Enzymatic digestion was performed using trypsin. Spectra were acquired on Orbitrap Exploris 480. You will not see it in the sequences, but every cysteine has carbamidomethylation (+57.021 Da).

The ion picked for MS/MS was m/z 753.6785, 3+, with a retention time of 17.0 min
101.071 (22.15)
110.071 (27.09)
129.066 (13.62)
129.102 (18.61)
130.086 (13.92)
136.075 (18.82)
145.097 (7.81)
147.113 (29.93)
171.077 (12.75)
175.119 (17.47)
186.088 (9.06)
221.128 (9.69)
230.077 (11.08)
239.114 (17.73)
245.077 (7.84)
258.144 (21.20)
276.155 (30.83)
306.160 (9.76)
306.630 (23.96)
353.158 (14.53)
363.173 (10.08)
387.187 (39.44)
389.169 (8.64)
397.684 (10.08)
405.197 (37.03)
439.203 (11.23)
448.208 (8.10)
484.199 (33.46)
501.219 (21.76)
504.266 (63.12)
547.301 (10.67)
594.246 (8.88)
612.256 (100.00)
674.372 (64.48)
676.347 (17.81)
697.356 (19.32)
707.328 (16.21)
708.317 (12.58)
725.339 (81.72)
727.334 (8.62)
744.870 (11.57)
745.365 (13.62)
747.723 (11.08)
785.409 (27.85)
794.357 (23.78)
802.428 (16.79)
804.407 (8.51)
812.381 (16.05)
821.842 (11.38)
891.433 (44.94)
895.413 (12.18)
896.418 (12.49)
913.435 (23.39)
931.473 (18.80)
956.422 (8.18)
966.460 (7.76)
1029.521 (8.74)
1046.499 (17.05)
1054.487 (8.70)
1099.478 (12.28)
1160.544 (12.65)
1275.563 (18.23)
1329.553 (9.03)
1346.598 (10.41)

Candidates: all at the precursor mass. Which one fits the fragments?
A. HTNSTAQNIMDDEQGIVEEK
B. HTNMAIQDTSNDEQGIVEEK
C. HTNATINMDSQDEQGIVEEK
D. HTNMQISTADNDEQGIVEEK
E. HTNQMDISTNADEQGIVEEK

Best fit: D

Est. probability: 99%
Assignments: b5 = 612.256, b6 = 725.339, y6 = 674.372, y4 = 504.266, y3-H2O = 387.187, y3 = 405.197, b4 = 484.199, y2 = 276.155, y1 = 147.113, y7-NH3 = 785.409, immonium H = 110.071, b5++ = 306.630, b7-H2O = 794.357, immonium Q = 101.071, y2-H2O = 258.144, y8 = 931.473, y1-H2O = 129.102, y11 = 1275.563, b2 = 239.114, y9 = 1046.499, y7 = 802.428, b6-H2O = 707.328, b3 = 353.158, y1-NH3 = 130.086, y10 = 1160.544, b6-NH3 = 708.317, b8-H2O isotope = 896.418, b10 = 1099.478, b8-H2O = 895.413, b15++ = 821.842, int. DN = 230.077, y12 = 1346.598, b6++ = 363.173, b7-H2O++ = 397.684, int. QG = 186.088, b5-H2O = 594.246, b8-H2O++ = 448.208, int. DE = 245.077